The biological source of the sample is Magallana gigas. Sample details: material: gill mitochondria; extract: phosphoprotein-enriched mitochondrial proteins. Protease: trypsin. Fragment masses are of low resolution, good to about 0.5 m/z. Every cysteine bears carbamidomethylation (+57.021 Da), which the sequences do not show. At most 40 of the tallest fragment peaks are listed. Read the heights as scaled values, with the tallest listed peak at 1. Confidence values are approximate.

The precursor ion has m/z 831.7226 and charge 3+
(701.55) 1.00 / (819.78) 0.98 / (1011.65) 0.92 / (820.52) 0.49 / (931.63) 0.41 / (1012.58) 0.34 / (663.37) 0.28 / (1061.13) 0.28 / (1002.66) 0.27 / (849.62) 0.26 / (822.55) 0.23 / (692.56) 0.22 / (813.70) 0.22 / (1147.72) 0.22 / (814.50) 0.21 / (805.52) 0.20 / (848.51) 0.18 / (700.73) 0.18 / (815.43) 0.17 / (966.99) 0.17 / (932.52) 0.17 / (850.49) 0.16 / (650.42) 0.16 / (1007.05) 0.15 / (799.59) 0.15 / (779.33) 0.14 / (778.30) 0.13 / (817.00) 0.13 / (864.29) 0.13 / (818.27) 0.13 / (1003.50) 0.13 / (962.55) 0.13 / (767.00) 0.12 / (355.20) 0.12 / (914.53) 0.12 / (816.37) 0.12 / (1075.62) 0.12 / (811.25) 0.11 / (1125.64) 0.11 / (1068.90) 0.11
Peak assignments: 663.37: y_5; 692.56: y_12^2 or b_12-H2O^2; 701.55: b_12^2; 799.59: y_14^2; 819.78: y_7; 931.63: y_16^2; 1011.65: b_9 or y_17^2; 1061.13: y_18^2
Sequence: EAGDVCYTDVYKDGTGVVEFLR (prob. 0.90)
PTMs: only the fixed ones
Chemical formula: C109H165N27O38S
Theoretical neutral mass: 2492.1530 Da
Precursor mass error: -2.8 ppm
Explained intensity: 43%
Backbone bonds with an ion: 6 of 21
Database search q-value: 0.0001